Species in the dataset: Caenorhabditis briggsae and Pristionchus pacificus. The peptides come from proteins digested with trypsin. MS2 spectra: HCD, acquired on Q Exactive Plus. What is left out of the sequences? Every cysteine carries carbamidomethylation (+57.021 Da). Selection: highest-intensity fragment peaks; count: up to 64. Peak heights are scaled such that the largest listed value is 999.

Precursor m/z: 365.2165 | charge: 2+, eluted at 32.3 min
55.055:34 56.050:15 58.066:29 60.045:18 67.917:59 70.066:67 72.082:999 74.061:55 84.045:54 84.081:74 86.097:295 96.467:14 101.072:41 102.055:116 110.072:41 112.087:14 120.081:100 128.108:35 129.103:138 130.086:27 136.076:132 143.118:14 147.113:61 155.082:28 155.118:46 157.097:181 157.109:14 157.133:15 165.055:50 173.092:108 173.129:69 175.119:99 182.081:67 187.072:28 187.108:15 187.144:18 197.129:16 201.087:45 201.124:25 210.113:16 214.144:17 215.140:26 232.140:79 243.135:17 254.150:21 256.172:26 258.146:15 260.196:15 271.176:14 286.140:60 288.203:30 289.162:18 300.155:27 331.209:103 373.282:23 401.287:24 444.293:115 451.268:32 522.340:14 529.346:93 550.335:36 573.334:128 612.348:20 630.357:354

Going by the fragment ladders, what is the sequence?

The neutral mass of the precursor (m/z 365.2165, 2+) is 728.418 Da.

y fragments, read from the C-terminus, starting with one water and one proton (19.018):
y1 175.119: +156.101 = R
y2 232.140: +57.021 = G
y3 331.209: +99.069 = V
y4 444.293: +113.084 = L/I
y5 573.334: +129.041 = E
y6 630.357: +57.023 = G
From the final y ion to the full peptide (MH+): 99.07 = V

We read the b series from the N-terminus, starting from a proton (1.007):
b(n) 157.097: +156.090 = a gap that may be R, or G + V (this step gives no order)
b(n) 286.140: +129.043 = E

Peptide: VGELVGR | calculated mass: 728.418 Da. These steps cannot tell L from I.

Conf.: 0.99
Peaks accounted for: imm(V) = 72.082, imm(E-H2O) = 84.045, imm(L/I) = 86.097, imm(E) = 102.055, imm(R-NH3) = 112.087, a2+ = 129.103, b2+ = 157.097, y1-H2O+ = 157.109, y1+ = 175.119, GE internal = 187.072, EL-CO internal = 215.140, y2+ = 232.140, EL internal = 243.135, a3+ = 258.146, b3+ = 286.140, GEL internal = 300.155, y3+ = 331.209, y4+ = 444.293, y5+ = 573.334, y6-H2O+ = 612.348, y6+ = 630.357